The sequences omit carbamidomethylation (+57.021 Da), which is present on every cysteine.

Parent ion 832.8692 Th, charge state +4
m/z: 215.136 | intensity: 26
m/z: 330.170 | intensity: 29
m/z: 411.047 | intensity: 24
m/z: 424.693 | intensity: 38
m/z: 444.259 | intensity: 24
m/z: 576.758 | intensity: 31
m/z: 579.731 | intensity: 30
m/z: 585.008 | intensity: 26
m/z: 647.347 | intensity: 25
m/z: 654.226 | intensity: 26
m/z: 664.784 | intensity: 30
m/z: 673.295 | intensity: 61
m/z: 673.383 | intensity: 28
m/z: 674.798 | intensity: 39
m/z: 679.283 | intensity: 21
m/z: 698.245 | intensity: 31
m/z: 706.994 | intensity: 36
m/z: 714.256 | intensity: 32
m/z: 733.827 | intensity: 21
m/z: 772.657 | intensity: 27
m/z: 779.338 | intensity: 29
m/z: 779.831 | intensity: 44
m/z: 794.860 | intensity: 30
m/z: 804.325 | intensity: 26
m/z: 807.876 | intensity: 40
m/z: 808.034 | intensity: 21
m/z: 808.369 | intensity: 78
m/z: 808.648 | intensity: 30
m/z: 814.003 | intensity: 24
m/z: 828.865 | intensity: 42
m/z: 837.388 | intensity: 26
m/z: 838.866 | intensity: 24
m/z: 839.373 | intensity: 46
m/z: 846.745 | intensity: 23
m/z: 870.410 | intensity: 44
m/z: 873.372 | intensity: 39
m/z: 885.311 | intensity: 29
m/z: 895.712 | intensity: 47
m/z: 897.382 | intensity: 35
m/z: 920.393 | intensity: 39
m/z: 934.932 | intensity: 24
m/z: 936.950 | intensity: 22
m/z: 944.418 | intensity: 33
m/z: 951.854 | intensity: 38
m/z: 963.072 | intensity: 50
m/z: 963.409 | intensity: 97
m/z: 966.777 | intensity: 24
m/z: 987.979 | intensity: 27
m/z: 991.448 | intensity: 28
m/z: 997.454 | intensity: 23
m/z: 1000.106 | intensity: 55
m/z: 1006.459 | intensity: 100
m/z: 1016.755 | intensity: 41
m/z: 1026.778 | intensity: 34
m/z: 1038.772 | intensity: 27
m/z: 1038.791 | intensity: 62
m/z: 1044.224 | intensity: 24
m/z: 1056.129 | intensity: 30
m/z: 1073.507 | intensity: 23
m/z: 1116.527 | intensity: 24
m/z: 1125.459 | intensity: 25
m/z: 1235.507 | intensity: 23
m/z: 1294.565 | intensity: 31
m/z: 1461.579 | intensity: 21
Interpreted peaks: b2 = 215.136, b3 = 330.170, y21+++ = 772.657, y29++++ = 779.338, parent-H3PO4++++ = 808.369, y15++ = 838.866, y15++ iso1 = 839.373, y16-H3PO4++ = 873.372, y29+++ = 1038.772
Leading candidate: TIDLGAAAHYTGDKAS(ph)PDQNASTHT(ph)PQSSVK
Confidence in the match: 0.10
Runners-up: TIDLGAAAHYTGDKAS(ph)PDQNAS(ph)THTPQSSVK (0.10); TIDLGAAAHYTGDKAS(ph)PDQNASTHTPQSS(ph)VK (0.10); TIDLGAAAHYTGDKAS(ph)PDQNASTHTPQS(ph)SVK (0.05); something else (0.65)
The doubt is over which residue is modified.

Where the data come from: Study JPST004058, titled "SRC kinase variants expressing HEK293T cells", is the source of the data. Species of origin: Homo sapiens. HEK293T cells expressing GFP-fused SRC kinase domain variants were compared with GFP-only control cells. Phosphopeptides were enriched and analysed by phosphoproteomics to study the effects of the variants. Experimental condition: strain: HEK293T; material: cell lysate; extract: TiO2 phosphopeptide enrichment. Proteolysis: trypsin.